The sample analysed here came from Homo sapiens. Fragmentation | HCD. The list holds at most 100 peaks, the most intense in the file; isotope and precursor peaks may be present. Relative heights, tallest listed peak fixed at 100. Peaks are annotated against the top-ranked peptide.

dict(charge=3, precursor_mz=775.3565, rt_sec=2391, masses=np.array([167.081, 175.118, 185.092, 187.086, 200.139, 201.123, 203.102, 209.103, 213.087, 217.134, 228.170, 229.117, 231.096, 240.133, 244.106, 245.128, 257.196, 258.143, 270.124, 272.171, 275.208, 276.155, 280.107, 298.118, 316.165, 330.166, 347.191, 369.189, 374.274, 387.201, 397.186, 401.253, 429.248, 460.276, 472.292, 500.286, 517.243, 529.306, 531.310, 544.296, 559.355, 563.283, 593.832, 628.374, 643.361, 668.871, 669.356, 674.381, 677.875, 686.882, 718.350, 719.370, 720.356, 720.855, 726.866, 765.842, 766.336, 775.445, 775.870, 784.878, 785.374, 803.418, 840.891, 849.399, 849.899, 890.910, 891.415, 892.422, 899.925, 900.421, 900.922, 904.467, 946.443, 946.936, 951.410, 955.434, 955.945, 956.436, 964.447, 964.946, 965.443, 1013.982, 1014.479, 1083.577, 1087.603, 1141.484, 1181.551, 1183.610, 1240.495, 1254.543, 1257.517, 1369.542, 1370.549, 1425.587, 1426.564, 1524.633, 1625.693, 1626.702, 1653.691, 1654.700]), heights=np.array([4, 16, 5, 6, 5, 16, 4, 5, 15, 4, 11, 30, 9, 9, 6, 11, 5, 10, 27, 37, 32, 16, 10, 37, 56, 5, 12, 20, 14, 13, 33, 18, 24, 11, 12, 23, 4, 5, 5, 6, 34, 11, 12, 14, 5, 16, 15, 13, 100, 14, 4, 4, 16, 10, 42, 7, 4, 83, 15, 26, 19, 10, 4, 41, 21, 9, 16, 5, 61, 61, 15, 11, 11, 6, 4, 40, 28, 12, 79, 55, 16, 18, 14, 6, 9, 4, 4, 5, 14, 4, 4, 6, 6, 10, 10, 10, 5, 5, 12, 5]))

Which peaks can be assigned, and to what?
201.12 [internal VE-CO]; 203.10 [internal ET-CO]; 213.09 [internal ET-H2O]; 228.17 [internal VK]; 229.12 [internal VE]; 231.10 [internal ET]; 257.20 [y2-H2O]; 270.12 [a2]; 275.21 [y2]; 280.11 [b2-H2O]; 298.12 [b2]; 330.17 [internal VET]; 369.19 [a3]; 374.27 [y3]; 397.19 [b3]; 559.36 [y5]; 674.38 [y6]; 720.36 [y12++]; 720.86 [y12++ isotope]; 784.88 [y13++]; 785.37 [y13++ isotope]; 803.42 [y7]; 840.89 [y14-NH3++]; 849.40 [y14++]; 849.90 [y14++ isotope]; 890.91 [y15-H2O++]; 891.42 [y15-NH3++]; 899.93 [y15++]; 900.42 [y15++ isotope]; 900.92 [y15++ 2nd isotope]; 904.47 [y8]; 955.43 [y16-H2O++]; 964.45 [y16++]; 964.95 [y16++ isotope]; 965.44 [y16++ 2nd isotope]; 1013.98 [y17++]; 1014.48 [y17++ isotope]; 1240.50 [b10-NH3]; 1257.52 [b10]

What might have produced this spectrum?
[Gln->pyro-Glu]-QWVETEESREYTEDGQVKK - 0.99

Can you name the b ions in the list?
b2, b3 and b10.

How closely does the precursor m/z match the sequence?
The error is -5.5 ppm relative to the theoretical m/z of 775.3608.